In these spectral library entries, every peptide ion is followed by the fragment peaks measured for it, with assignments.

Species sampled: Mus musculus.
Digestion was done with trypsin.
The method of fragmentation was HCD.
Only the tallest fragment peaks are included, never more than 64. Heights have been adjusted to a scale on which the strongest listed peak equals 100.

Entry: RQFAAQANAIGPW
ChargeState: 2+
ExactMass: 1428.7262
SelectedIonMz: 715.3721
mz_values: [101.0716,102.0555,110.0720,115.9499,120.0810,127.0869,129.0664,129.1025,135.1227,136.0759,143.1184,155.0817,155.9978,159.0919,175.1191,186.0874,188.0710,201.1235,205.0975,213.5261,215.1392,256.1451,257.1246,302.1501,305.5699,313.1656,341.1614,342.1457,359.1717,387.2065,410.2385,415.1941,417.1635,421.7181,444.2269,472.2559,479.7473,503.2730,574.3099,674.3777,702.3704,706.3687,745.4081,773.4079,870.4267,887.4464,930.4905,941.4607,958.4863,992.5120,1026.5497,1043.5751,1054.5472,1071.5708,1084.5978,1100.5969,1111.5654,1128.5924]
intensity_values: [3,1,4,3,5,37,1,3,2,3,1,45,1,7,1,1,9,2,12,4,3,4,2,100,6,1,3,3,55,3,1,1,1,2,2,2,12,4,6,2,8,2,2,5,2,8,18,3,27,3,4,54,1,35,4,10,3,34]
assignment: ["imm Q",null,null,null,"imm F","internal-GP-CO",null,null,null,null,null,"internal-GP",null,"imm W",null,"internal-AN",null,null,"y1",null,null,null,"internal-ANA","y2",null,null,"y3-H2O",null,"y3","b7^2+",null,null,null,null,"b8^2+","y4","b9^2+","b4","b5","a6","b6","precursor-H2O^2+","a7","b7","b8-NH3","b8","a9","b9-NH3","b9",null,null,"a10","b10-NH3","b10",null,"a11","b11-NH3","b11"]
Confidence in the match: confident, 99%

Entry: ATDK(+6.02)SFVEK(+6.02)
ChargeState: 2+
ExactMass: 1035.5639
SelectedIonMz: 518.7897
mz_values: [100.0762,102.0554,110.0605,110.0716,127.0869,129.1024,135.1224,136.0620,136.0758,136.1064,139.0867,145.0972,147.1127,153.1329,155.0815,157.0971,167.0817,173.0921,175.1189,185.0921,185.1648,186.1235,209.0923,213.1599,226.1185,232.1389,235.1080,246.1543,250.1490,264.1649,270.1083,273.1343,282.1756,285.1558,301.1293,305.5730,369.2244,375.2328,381.2440,432.7471,474.2662,483.2704,488.2627,495.2921,501.3125,509.7842,512.3207,528.3126,583.3173,585.2808,615.3444,656.3329,657.3656,676.3643,677.3663,749.4594,755.4041,787.3579,791.3897,792.3926,851.3569,857.3701,864.4855,908.4127]
intensity_values: [16,14,5,23,10,55,100,9,14,36,6,25,7,46,11,10,5,14,16,7,15,11,5,5,9,12,6,12,9,23,6,7,13,7,6,7,5,7,9,12,7,23,8,19,20,18,8,7,5,6,27,7,7,8,10,16,7,6,7,20,6,6,25,5]
assignment: [null,"imm E",null,null,null,null,"y1-H2O",null,null,"y1-NH3",null,"a2",null,"y1","b2-H2O",null,null,"b2",null,null,null,null,null,null,null,null,null,null,null,"y2-H2O","b3-H2O",null,"y2",null,null,null,"internal-K(+6.02)SF","y6^2+","y3","y7^2+","y8-H2O^2+","y8^2+",null,null,null,"precursor-H2O^2+",null,"y4",null,null,"y5","b6",null,null,null,"y6","b7",null,null,null,null,null,"y7",null]
Confidence in the match: confident, 99%

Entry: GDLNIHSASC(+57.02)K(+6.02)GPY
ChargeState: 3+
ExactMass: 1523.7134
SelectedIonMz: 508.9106
mz_values: [101.0713,110.0715,120.0808,127.0502,127.0865,129.1023,131.0814,135.1223,136.0755,143.0813,145.0606,155.0813,159.0761,166.0609,171.0759,173.0555,175.1186,177.1020,182.0808,183.1125,200.1392,201.0870,201.1230,225.0977,228.1338,229.1004,229.1177,240.1339,242.1129,248.0694,251.1497,279.1333,295.1527,336.1545,337.1495,347.1816,365.1930,382.1832,398.7245,445.2509,470.2697,497.7281,506.7339,531.2892,540.2530,540.3007,554.2698,558.3346,563.2755,597.2745,611.2909,612.2863,620.2958,630.2991,644.3687,657.4020,676.8408,677.3312,717.3317,788.3688,796.4432,875.4009,904.4374,1012.4601]
intensity_values: [21,54,16,100,17,13,11,30,16,6,26,22,14,10,15,32,16,17,7,13,14,10,32,10,23,6,8,12,7,8,18,47,10,24,8,7,12,7,9,10,12,16,42,10,6,10,6,13,8,8,6,6,16,9,6,10,13,9,12,11,12,29,6,15]
assignment: [null,"imm H",null,null,null,null,null,null,"imm Y",null,"a2",null,null,null,null,"b2",null,null,"y1",null,null,null,null,null,null,null,null,null,null,null,null,"y2",null,"y3",null,null,"internal-NIH","internal-SC(+57.02)K(+6.02)",null,null,"y4","y9-H2O^2+","y9^2+",null,null,null,"y10-H2O^2+",null,"y10^2+",null,"y11-H2O^2+",null,"y11^2+","y5",null,null,"y12^2+",null,"y6","y7",null,"y8",null,"y9"]
Confidence in the match: confident, 99%